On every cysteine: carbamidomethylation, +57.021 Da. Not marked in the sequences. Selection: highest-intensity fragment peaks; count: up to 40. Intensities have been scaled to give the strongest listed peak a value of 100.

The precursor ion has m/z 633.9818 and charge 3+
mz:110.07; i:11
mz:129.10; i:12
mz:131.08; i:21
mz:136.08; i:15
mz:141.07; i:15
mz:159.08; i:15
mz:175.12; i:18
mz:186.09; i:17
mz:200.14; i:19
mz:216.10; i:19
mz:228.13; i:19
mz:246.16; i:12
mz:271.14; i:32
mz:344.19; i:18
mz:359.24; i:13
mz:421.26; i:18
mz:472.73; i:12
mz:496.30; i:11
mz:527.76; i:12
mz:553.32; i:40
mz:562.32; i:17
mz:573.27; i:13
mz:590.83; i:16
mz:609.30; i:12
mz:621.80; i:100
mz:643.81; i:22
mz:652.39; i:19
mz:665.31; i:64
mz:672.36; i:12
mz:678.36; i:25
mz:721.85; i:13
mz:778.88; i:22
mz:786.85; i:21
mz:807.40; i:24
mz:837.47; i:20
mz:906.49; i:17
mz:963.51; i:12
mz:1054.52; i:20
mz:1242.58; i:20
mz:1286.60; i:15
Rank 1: TK[GG]NISPGSGHEAADVFR [0.99]
Chemical formula: C80H126N26O28; Error: +0.0 ppm; Share of listed intensity explained: 48%; Taxon: Phaffia rhodozyma
Annotated peaks:
| m/z | ion |
|---|---|
| 110.07 | imm(H) |
| 175.12 | y1 |
| 200.14 | internal-NI-CO |
| 228.13 | internal-NI |
| 344.19 | b2 |
| 421.26 | y3 |
| 472.73 | y8++ |
| 573.27 | y11++ |
| 621.80 | y12++ |
| 665.31 | y13++ |
| 678.36 | y6 |
| 721.85 | y14++ |
| 778.88 | y15++ |
| 807.40 | y7 |
| 1242.58 | y12 |

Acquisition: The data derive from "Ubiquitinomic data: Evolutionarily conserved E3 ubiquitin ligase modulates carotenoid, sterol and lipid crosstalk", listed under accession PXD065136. Taxonomy: Phaffia rhodozyma. The sample: strain: CBS 6938; genotype: wild type; material: cells; time: 12 h culture; extract: K-ε-GG ubiquitin remnant peptide enrichment. The enzyme used for digestion was trypsin. Tandem mass spectra were obtained on Q Exactive HF-X by means of HCD fragmentation.